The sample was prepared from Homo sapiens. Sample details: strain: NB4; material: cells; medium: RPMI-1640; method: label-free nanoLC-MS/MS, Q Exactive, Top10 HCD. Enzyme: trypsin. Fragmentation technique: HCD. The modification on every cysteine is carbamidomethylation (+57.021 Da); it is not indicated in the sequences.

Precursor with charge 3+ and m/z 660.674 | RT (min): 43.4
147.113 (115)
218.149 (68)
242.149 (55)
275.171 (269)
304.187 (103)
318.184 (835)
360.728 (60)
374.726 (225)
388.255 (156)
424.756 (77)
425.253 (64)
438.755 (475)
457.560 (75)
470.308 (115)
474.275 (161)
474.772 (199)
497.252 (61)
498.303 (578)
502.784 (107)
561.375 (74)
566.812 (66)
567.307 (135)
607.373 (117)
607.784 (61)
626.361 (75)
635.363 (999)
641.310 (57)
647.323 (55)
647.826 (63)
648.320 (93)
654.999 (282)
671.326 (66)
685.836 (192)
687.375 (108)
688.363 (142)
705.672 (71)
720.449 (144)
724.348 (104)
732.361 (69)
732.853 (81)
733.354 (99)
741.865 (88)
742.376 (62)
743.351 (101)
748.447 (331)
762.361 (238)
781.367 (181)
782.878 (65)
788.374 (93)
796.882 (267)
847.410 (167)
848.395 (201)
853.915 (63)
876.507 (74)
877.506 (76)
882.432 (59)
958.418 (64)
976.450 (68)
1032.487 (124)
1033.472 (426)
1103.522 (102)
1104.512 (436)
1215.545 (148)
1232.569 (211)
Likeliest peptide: REIVHIQAGQ(deam)CGNQIGAK
Certainty: uncertain, 45%
Lower-ranked matches: REIVHLQAGQ(deam)CGNQIGAK - uncertain, 45%; REIVHIQAGQCGNQ(deam)IGAK - outside chance, 5%
Neutral mass: 1979.000 Da
Annotated peaks under the best match:
y1 147.11
y2 218.15
internal-IQ 242.15
y3 275.17
b5 2+ 318.18
b6 2+ 374.73
y4 388.26
b7 2+ 438.76
a4 470.31
b8 2+ 474.28
b4 498.30
b9 2+ 502.78
b10 2+ 567.31
b5 635.36
b11 2+ 647.32
b11 2+ isotope 647.83
p-NH3 3+ 655.00
y7 687.38
a6 720.45
b13 2+ 732.85
b13 2+ isotope 733.35
y14 2+ 741.87
b6 748.45
y15-NH3 2+ 782.88
b14-NH3 2+ 788.37
b14 2+ 796.88
y8 847.41
b7 876.51
b7 isotope 877.51
y9 976.45
y10 1033.47
y11 1104.51
y12-NH3 1215.55
y12 1232.57